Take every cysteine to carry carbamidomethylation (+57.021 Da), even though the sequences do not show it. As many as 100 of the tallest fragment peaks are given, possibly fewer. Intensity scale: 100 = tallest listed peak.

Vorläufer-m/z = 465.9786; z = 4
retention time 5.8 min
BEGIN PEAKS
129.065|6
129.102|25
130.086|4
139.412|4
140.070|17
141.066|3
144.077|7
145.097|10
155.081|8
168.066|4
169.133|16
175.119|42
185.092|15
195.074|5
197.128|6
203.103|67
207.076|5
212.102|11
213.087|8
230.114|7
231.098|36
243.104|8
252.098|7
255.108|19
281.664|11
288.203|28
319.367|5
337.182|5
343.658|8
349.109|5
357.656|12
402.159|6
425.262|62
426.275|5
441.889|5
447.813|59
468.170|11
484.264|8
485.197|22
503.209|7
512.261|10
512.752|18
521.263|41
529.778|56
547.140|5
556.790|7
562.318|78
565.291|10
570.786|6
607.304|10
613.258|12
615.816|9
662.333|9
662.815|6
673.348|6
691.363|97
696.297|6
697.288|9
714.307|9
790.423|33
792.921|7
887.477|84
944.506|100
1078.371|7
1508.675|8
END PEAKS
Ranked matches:
1. TENGTQTANGPVEHHIR [near certain, 99%]
Mods: none
Chemical formula: C76H121N27O28
Precursor error: -1.1 ppm
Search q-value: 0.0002
From protein: ethanolamine kinase (SMACR_04292, A0A8S9A210)
Residues: 5-21
Organism: Sordaria macrospora
Assignments: y8 at 944.51; y5 at 691.36; y7 at 887.48; y4 at 562.32; a2 at 203.10; y3 at 425.26; y9++ at 529.78; y1 at 175.12; y9-NH3++ at 521.26; b2 at 231.10; y6 at 790.42; y2 at 288.20; b5-H2O at 485.20; int(PV-CO) at 169.13; b6-H2O at 613.26; int(TQ-H2O) at 212.10; y4++ at 281.66; y11-NH3++ at 607.30; y10++ at 565.29; y11++ at 615.82; b7-H2O at 714.31; int(GP) at 155.08; b2-H2O at 213.09; y10-NH3++ at 556.79; b5 at 503.21; int(TQ) at 230.11; y5-H2O at 673.35; int(PV) at 197.13; b4 at 402.16; y5-H2O++ at 337.18

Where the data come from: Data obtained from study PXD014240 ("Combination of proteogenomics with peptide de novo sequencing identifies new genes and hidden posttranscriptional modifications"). Species sampled: Sordaria macrospora. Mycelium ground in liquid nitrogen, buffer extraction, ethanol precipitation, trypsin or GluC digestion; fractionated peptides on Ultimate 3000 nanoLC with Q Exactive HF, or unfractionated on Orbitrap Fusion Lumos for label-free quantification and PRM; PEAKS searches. Sample details: strain: R19027 (wild type); genotype: wild type; genome: PRJNA391581; material: mycelium; time: 7 days; medium: BMM liquid medium; method: trypsin digestion, pH 8. The digestion used trypsin.